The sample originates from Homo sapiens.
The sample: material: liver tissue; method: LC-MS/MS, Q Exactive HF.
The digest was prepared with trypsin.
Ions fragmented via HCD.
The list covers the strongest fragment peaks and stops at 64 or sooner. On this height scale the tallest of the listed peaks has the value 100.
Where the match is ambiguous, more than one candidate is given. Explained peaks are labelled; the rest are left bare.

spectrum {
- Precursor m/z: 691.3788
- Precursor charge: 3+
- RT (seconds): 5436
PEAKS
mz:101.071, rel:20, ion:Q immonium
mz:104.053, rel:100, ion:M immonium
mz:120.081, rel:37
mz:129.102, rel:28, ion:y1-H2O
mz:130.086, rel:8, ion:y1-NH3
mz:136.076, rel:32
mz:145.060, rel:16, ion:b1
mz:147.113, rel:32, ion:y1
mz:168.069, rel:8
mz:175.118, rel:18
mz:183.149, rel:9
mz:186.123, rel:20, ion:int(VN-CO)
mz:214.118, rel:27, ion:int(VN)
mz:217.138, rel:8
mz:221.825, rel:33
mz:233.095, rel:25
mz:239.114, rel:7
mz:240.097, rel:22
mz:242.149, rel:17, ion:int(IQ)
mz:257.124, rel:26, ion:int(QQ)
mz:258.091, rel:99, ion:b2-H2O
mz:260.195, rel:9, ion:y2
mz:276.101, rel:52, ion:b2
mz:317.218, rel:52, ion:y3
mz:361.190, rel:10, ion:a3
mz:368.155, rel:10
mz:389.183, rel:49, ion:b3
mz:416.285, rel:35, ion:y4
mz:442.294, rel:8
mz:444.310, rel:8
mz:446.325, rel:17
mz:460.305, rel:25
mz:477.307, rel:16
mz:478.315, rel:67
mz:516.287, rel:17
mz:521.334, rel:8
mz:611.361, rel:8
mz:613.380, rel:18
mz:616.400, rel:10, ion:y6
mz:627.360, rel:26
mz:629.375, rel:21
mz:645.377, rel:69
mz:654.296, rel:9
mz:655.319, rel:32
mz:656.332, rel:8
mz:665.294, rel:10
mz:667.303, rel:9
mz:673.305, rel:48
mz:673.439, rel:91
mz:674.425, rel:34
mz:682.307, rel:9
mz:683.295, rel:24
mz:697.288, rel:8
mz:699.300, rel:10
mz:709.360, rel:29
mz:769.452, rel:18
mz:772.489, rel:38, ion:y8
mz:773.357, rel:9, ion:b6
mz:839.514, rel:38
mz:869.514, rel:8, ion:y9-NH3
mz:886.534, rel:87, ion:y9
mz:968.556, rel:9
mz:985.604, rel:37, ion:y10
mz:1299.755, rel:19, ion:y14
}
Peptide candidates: {"[Carbamyl]-TMIQQQGGSIVNVGSIVGLK": 0.99}
PTMs: carbamylation on the N-terminus
Elemental formula: C88H154N26O29S
Calculated monoisotopic mass: 2071.1096 Da
Share of listed intensity explained: 47%
Species: Homo sapiens
Precursor neutral mass: 2071.115 Da
Stretches of unproven order: G7-I10, V13-G14, S15-I16